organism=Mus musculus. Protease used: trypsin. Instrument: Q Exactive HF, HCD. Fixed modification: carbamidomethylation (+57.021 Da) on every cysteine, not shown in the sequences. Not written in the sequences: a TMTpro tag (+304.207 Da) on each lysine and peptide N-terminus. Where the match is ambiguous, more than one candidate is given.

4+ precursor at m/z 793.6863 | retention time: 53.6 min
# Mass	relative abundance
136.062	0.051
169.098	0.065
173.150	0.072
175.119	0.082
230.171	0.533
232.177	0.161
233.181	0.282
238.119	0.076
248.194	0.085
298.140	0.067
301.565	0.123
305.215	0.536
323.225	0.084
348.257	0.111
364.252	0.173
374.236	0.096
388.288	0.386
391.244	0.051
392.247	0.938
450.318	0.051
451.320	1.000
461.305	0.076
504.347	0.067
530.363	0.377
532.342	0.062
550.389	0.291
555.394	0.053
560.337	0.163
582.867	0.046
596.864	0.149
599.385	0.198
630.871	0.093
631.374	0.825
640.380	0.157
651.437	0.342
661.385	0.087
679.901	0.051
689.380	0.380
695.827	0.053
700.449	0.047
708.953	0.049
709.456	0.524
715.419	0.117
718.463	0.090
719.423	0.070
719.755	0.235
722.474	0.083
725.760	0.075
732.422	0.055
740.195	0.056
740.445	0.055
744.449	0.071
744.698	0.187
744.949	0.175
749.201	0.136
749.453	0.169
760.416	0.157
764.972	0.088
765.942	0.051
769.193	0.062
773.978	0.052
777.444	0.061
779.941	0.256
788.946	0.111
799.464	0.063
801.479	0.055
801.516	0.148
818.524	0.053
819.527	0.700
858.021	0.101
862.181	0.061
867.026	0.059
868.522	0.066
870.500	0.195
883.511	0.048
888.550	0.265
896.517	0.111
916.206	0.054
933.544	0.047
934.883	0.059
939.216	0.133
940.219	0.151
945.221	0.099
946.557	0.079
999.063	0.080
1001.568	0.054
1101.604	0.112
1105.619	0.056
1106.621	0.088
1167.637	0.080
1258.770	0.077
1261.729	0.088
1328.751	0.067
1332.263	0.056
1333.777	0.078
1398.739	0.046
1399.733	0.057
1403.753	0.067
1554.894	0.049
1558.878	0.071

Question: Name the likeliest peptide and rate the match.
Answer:
#1 SPAEAKS[+79.9663]PAEPKS[+79.9663]PATVK | confident, 99%

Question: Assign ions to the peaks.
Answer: 169.098 is int(PA), 298.140 is int(PAE), 305.215 is intact tag, 364.252 is a1+, 392.247 is b1+, 451.320 is y1+, 461.305 is a2+, 504.347 is int(AK), 530.363 is int(PK), 532.342 is a3+, 550.389 is y2+, 560.337 is b3+, 596.864 is b6++, 631.374 is b7-H3PO4++, 651.437 is y3+, 661.385 is a4+, 679.901 is b8-H3PO4++, 689.380 is b4+, 709.456 is y8-H3PO4++, 715.419 is b9-H3PO4++, 722.474 is y4+, 732.422 is a5+, 760.416 is b5+, 769.193 is p-H3PO4++++, 773.978 is y9-H3PO4++, 779.941 is b10-H3PO4++, 801.479 is int(PAEAK), 801.516 is y5-H2O+, 819.527 is y5+, 858.021 is y11-H3PO4++, 888.550 is y6-H3PO4+, 1558.878 is b10-H3PO4+

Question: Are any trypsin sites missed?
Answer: The count is 2, after K6 and K12.